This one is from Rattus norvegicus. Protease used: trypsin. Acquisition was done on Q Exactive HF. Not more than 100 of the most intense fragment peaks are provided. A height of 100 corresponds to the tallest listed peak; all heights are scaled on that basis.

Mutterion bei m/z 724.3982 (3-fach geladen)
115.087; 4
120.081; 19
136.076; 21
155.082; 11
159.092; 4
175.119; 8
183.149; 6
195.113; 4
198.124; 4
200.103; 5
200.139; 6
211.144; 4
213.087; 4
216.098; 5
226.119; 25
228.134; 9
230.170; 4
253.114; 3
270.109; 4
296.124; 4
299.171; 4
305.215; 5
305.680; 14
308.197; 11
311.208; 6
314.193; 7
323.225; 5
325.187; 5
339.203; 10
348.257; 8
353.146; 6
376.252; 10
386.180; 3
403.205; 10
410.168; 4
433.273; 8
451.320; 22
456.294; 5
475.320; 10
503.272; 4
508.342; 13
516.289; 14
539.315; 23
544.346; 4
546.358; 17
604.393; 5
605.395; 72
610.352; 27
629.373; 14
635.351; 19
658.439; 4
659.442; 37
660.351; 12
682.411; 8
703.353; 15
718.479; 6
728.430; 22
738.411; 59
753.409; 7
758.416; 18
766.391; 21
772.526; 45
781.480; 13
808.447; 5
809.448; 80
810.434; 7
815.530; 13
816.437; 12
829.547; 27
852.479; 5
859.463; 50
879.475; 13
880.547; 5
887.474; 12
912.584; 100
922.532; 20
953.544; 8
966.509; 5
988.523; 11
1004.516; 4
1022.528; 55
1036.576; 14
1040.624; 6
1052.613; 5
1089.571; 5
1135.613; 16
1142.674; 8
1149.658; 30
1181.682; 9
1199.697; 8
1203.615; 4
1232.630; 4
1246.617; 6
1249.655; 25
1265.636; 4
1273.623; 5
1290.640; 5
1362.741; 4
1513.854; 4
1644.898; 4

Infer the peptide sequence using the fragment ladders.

The precursor ion (m/z 724.3982, charge 3+) has a neutral mass of 2170.173 Da.

y ions in order from the C-terminus, measured from water plus a proton (19.018):
y1 175.119: +156.101 = R
y3 403.205: +228.086 = maybe M + P, or N + N; order not shown
y4 516.289: +113.084 = L/I
y5 629.373: +113.084 = L/I
y6 758.416: +129.043 = E
y7 859.463: +101.047 = T
y8 1022.528: +163.065 = Y
y9 1135.613: +113.085 = L/I
y10 1249.655: +114.042 = N
y11 1362.741: +113.086 = L/I
MH+ minus the last y ion: 808.44 = residues not identified by this step

Beginning at a proton (1.007), read the b ions from the N-terminus:
b1 376.252: +375.245 = A with the terminal +304.21
b2 539.315: +163.063 = Y
b3 610.352: +71.037 = A
b4 738.411: +128.059 = Q
b5 809.448: +71.037 = A
b6 922.532: +113.084 = L/I
b7 1036.576: +114.044 = N
b8 1149.658: +113.082 = L/I

So far the sequence reads [TMTpro]-AYAQALNLYTELL<gap 228.086>R, with masses in place of the unread parts. Any L could be I.

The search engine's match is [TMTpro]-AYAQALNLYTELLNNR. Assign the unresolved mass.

The gap of 228.086 is NN, calculated 228.086.
Total: 2170.171 Da calculated, 2170.173 Da from the precursor.

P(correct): 99%
Assignments: 809.448 is b5, 738.411 is b4, 1022.528 is y8, 859.463 is y7, 1149.658 is b8, 610.352 is b3, 1249.655 is y10, 539.315 is b2, 136.076 is immonium Y, 922.532 is b6, 758.416 is y6, 1135.613 is y9, 629.373 is y5, 1036.576 is b7, 516.289 is y4, 376.252 is b1, 403.205 is y3, 175.119 is y1, 348.257 is a1, 305.215 is intact tag, 1004.516 is y8-H2O, 1232.630 is y10-NH3, 299.171 is internal-ALN, 1362.741 is y11, 386.180 is y3-NH3